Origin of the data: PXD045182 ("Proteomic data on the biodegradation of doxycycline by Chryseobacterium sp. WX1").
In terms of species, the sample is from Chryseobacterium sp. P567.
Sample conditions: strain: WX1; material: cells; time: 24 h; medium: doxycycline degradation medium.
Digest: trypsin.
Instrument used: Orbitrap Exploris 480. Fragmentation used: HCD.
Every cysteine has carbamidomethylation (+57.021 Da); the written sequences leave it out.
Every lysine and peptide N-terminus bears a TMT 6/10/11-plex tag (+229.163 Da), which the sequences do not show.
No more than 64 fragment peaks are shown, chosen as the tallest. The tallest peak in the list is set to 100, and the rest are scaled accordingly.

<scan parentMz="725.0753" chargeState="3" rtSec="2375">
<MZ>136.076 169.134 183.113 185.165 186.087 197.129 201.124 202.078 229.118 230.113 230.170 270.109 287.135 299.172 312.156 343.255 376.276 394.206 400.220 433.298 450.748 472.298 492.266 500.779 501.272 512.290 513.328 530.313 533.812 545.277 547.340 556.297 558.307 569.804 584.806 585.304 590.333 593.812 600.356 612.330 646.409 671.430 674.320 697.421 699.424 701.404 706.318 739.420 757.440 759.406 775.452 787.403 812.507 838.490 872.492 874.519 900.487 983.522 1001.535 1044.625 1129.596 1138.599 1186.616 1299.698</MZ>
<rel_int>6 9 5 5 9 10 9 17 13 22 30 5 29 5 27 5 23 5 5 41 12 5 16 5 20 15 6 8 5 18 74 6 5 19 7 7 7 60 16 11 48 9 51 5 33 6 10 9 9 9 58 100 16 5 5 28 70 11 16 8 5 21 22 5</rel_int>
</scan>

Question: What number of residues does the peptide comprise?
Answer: 16 residues long.

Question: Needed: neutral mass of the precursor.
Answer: Take the m/z, subtract 1.00728, multiply what remains by 3, and you get 2172.204 Da.

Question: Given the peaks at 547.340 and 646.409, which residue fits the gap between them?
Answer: The interval measures 99.069 and matches valine (V), residue mass 99.068.

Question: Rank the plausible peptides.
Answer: EADELITQGLVEVNGK [high, 99%]

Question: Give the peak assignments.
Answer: 186.087 internal QG, 201.124 internal VE-CO, 229.118 internal VE, 230.113 internal TQ, 230.170 intact tag, 287.135 internal TQG, 299.172 internal QGL, 376.276 y1, 400.220 internal ITQG, 433.298 y2, 530.313 y3-NH3, 545.277 b3, 547.340 y3, 646.409 y4, 674.320 b4, 757.440 y5-H2O, 759.406 a5, 775.452 y5, 787.403 b5, 872.492 y14(2+), 874.519 y6, 900.487 b6, 983.522 b7-H2O, 1001.535 b7, 1044.625 y8, 1129.596 b8, 1186.616 b9, 1299.698 b10

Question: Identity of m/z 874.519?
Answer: The ion y6 accounts for m/z 874.519: the last 6 residues (VEVNGK), charge 1+.

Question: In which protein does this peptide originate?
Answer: Pseudouridine synthase (AOB46_12205, A0A0N0IW36, Chryseobacterium indologenes), residues 90 to 105 (shared; other genes: 3).